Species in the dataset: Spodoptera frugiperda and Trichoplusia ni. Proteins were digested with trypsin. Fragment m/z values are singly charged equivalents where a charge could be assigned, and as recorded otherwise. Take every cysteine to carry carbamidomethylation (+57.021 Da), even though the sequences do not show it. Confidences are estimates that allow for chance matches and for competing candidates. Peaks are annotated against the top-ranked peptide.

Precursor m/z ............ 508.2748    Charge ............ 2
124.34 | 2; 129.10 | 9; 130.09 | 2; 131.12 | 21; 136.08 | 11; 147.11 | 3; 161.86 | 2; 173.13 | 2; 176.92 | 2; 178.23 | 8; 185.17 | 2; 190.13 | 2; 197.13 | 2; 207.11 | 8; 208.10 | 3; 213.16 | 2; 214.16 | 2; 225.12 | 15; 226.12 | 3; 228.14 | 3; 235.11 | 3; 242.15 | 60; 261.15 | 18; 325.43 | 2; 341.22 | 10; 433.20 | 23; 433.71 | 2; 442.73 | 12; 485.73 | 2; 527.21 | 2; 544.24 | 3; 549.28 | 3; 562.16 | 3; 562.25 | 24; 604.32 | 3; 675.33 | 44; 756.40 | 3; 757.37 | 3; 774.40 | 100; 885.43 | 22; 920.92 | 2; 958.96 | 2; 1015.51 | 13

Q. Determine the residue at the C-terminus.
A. Lysine (K).

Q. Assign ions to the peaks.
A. 147.11 y1 +K, 261.15 y2 +N, 433.20 y4 +GD, 562.25 y5 +E, 675.33 y6 +L, 774.40 y7 +V, 242.15 b2 +LQ, 341.22 b3 +V, 129.10 y1-H2O, 130.09 y1-NH3, 208.10 y4-H2O^2, 544.24 y5-H2O, 757.37 y7-NH3, 885.43 y8-NH3, 442.73 y8-H2O^2, 225.12 b2-NH3, 214.16 a2, 185.17 int VL-CO, 213.16 int VL

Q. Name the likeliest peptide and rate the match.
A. LQVLEGDNK
Reliability: high, 99%
Runners-up: none close

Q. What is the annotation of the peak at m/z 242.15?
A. m/z 242.15, ion b2, the first 2 residues (LQ), charge 1+.

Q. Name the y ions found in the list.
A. y1, y2, y4, y5, y6 and y7.